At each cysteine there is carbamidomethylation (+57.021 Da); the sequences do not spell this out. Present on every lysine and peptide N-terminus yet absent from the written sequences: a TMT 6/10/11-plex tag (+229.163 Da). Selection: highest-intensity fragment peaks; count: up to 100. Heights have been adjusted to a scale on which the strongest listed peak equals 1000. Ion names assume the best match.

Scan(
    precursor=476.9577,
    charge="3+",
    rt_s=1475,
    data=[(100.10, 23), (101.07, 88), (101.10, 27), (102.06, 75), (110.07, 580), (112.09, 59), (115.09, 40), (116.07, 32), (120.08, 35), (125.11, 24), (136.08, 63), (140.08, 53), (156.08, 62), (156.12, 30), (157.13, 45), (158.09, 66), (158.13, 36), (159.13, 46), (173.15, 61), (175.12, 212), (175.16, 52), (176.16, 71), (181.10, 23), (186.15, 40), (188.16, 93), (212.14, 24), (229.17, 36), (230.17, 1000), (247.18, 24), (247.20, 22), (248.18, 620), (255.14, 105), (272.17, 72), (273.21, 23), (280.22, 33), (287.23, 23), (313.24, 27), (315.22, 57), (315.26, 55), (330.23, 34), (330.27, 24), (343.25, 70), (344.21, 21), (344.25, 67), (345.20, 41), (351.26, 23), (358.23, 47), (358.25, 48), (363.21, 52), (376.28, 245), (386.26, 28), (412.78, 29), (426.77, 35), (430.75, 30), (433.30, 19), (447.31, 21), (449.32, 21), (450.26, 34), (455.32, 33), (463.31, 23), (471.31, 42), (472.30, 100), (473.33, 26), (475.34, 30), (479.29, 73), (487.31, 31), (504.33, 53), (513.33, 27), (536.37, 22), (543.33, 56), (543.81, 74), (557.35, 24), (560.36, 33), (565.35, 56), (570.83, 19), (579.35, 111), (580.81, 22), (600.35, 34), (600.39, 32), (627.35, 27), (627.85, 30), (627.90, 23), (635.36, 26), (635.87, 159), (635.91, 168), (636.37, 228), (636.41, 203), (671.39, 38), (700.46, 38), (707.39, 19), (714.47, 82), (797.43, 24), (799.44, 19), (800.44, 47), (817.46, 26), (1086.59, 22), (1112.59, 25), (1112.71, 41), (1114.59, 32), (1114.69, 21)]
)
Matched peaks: y1 = 175.12 | y2 = 272.17 | y3^2 = 315.22 | y6^2 = 479.29 | y7^2 = 543.81 | b1 = 343.25 | b2 = 472.30 | b3 = 543.33 | b4 = 671.39 | b5 = 800.44 | b6^2 = 579.35 | y1-NH3 = 158.09 | y2-NH3 = 255.14 | b6-NH3^2 = 570.83 | a1 = 315.26 | immonium Q = 101.07 | immonium E = 102.06 | immonium R-NH3 = 112.09 | tag ion = 230.17
Sequence: IEAQEKPR (prob. 0.99)
Mods: only the fixed ones
Theoretical neutral mass: 1427.8502 Da
Error: +0.7 ppm
Backbone bonds with an ion: 7 of 7
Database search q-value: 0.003
Species: Oreochromis niloticus
Cleavage: one end was not made by the enzyme
Order not shown by the fragments: none

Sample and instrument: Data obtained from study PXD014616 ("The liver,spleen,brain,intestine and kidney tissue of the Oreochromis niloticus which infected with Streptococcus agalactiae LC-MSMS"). The sample analysed here came from Oreochromis niloticus niloticus. Nile tilapia were infected with a virulent Streptococcus agalactiae strain (HN016) or its attenuated passage-derived strain (YM001), alongside uninfected controls, to study how the pathogen causes acute meningitis. Host tissues were analysed by TMT-labelled quantitative proteomics with high-pH peptide fractionation. Sample conditions: fraction: 10. The proteins were cleaved with trypsin. The spectra come from Q Exactive, and fragmentation was by HCD.